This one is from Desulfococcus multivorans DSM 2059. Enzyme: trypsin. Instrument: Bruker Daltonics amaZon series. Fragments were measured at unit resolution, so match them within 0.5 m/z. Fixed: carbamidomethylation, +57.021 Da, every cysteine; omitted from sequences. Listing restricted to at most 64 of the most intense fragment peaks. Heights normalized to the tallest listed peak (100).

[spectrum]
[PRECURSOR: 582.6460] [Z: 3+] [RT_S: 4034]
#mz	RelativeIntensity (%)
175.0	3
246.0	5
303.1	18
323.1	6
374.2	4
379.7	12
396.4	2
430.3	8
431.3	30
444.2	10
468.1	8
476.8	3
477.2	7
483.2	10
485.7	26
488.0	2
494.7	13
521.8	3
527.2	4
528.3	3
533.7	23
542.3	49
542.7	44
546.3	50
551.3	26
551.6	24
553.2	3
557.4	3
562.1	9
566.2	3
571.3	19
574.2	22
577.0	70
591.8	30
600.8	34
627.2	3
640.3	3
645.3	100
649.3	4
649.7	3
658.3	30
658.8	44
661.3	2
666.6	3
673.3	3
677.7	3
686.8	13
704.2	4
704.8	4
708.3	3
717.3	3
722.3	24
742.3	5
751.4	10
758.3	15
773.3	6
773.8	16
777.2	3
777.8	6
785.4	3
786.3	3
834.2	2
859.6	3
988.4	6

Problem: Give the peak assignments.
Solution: 303.1 -> y3 +GAR, 374.2 -> y4 +A, 431.3 -> y5 +G, 546.3 -> y6 +D, 645.3 -> y7 +V, 323.1 -> y7^2, 758.3 -> y8 +I, 379.7 -> y8^2, 859.6 -> y9 +T, 430.3 -> y9^2, 773.8 -> y15^2, 557.4 -> b5, 444.2 -> b8^2 +DNT, 988.4 -> b9 +T, 494.7 -> b9^2, 551.3 -> b10^2 +I, 600.8 -> b11^2 +V, 658.8 -> b12^2 +D, 686.8 -> b13^2 +G, 722.3 -> b14^2 +A, 485.7 -> b9-H2O^2, 542.3 -> b10-H2O^2, 591.8 -> b11-H2O^2, 577.0 -> precursor-H2O^3

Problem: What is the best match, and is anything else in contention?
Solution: ISIDKDNTTIVDGAGAR
Certainty: 0.99
Alternative assignments: none found